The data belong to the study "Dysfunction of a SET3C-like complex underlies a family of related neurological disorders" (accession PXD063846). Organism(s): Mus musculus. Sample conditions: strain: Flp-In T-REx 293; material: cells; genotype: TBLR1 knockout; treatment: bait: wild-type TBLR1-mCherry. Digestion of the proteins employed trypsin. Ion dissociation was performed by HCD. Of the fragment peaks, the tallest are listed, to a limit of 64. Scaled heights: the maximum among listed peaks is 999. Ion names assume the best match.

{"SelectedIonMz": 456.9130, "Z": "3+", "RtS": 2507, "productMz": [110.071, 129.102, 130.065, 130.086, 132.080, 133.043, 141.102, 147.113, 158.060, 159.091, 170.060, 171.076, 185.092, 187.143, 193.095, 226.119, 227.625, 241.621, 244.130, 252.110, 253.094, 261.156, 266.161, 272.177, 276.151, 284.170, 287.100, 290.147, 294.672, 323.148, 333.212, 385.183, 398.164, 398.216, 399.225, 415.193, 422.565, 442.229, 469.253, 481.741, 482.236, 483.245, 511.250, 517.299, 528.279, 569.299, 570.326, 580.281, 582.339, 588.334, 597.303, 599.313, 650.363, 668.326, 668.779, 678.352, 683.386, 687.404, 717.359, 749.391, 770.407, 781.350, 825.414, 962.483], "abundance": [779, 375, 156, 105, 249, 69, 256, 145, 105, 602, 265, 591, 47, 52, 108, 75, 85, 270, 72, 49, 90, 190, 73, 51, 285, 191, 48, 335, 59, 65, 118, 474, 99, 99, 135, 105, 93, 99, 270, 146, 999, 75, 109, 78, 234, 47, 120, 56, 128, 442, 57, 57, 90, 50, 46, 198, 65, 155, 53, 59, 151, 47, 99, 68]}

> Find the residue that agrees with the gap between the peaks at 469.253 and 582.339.
The difference is 113.086, which corresponds to leucine or isoleucine (L/I), residue mass 113.084.

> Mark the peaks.
imm H 110.071, y1-H2O 129.102, y1-NH3 130.086, y1 147.113, b2-H2O 226.119, b2 244.130, y2-H2O 266.161, y2 284.170, int DGN 287.100, int GQH 323.148, b4-NH3 398.164, b4 415.193, b9-NH3(2+) 442.229, y4 469.253, b5-NH3 511.250, b5 528.279, y5 582.339, b6 599.313, b7-H2O 668.326, y6 683.386, y7 770.407

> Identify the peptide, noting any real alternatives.
1) KDGNLASTLGQHK (almost certain, 99%)